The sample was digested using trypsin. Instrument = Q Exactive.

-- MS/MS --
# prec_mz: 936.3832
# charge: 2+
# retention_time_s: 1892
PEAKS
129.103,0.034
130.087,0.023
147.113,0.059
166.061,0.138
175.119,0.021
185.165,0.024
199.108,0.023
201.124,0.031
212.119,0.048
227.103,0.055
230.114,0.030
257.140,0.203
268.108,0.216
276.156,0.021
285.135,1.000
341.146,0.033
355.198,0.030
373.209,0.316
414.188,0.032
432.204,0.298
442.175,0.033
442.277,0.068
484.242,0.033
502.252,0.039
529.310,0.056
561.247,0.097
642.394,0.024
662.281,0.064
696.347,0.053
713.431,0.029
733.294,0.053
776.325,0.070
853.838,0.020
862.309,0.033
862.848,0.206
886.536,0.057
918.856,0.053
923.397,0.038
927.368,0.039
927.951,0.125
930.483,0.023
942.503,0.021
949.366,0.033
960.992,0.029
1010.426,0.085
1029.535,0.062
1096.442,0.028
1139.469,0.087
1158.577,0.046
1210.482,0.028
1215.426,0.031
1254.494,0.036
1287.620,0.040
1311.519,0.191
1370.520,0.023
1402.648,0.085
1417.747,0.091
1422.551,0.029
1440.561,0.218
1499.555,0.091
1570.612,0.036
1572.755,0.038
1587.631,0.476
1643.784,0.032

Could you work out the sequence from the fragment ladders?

The precursor m/z of 936.3832 at charge 2+ translates to a neutral mass of 1870.752 Da.

y series (read from the C-terminus; start 19.018, water plus a proton):
y1 147.113: +128.095 = K
y2 276.156: +129.043 = E
y3 373.209: +97.053 = P
y4 502.252: +129.043 = E
y5 662.281: +160.029 = C(+57.02)
y6 776.325: +114.044 = N
y7 923.397: +147.072 = F
y8 1010.426: +87.029 = S
y9 1139.469: +129.043 = E
y10 1254.494: +115.025 = D
y11 1311.519: +57.025 = G
y12 1440.561: +129.042 = E
y13 1587.631: +147.070 = F
Between the last y ion and the whole peptide (MH+): 284.13 = a gap (could be F + H, in either order)

b series, read from the N-terminus, starting from a proton (1.007):
b2 285.135: +284.128 = a gap (could be F + H, in either order)
b3 432.204: +147.069 = F
b4 561.247: +129.043 = E
b6 733.294: +172.047 = a gap (could be D + G, in either order)
b8 949.366: +216.072 = a gap (could be D + T, or E + S, in either order)
b9 1096.442: +147.076 = F
b10 1210.482: +114.040 = N
b11 1370.520: +160.038 = C(+57.02)
b12 1499.555: +129.035 = E
What remains between the final b ion and the whole peptide (MH+, less water)? 354.19 = residues not identified by this step

These singly charged ions give only part of the sequence: {284.128}FEGDESFNC(+57.02)EPEK.

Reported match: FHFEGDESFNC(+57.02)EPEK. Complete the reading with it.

FH accounts for the 284.128 gap (calc. 284.127).
The peptide's calculated mass is 1870.747 Da.

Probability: 0.99
Matched peaks: 147.113 -> y1+ +K; 276.156 -> y2+ +E; 373.209 -> y3+ +P; 502.252 -> y4+ +E; 662.281 -> y5+ +C(+57.02); 776.325 -> y6+ +N; 923.397 -> y7+ +F; 1010.426 -> y8+ +S; 1139.469 -> y9+ +E; 1254.494 -> y10+ +D; 1311.519 -> y11+ +G; 1440.561 -> y12+ +E; 1587.631 -> y13+ +F; 862.848 -> y14++ +H; 285.135 -> b2+ +FH; 432.204 -> b3+ +F; 561.247 -> b4+ +E; 733.294 -> b6+ +GD; 949.366 -> b8+ +ES; 1096.442 -> b9+ +F; 1210.482 -> b10+ +N; 1370.520 -> b11+ +C(+57.02); 1499.555 -> b12+ +E; 129.103 -> y1-H2O+; 130.087 -> y1-NH3+; 355.198 -> y3-H2O+; 484.242 -> y4-H2O+; 1422.551 -> y12-H2O+; 1570.612 -> y13-NH3+; 853.838 -> y14-H2O++; 257.140 -> a2+; 927.368 -> precursor-H2O++; 199.108 -> EP-CO internal; 227.103 -> EP internal
Probable second peptide in the scan: QTAGLDEESNDALSPAVR (2+), giving 175.119 -> y1+; 230.114 -> b2+; 442.277 -> y4+; 529.310 -> y5+; 642.394 -> y6+; 713.431 -> y7+; 942.503 -> y9+; 1029.535 -> y10+; 1158.577 -> y11+; 1287.620 -> y12+; 1402.648 -> y13+; 1572.755 -> y15+; 1643.784 -> y16+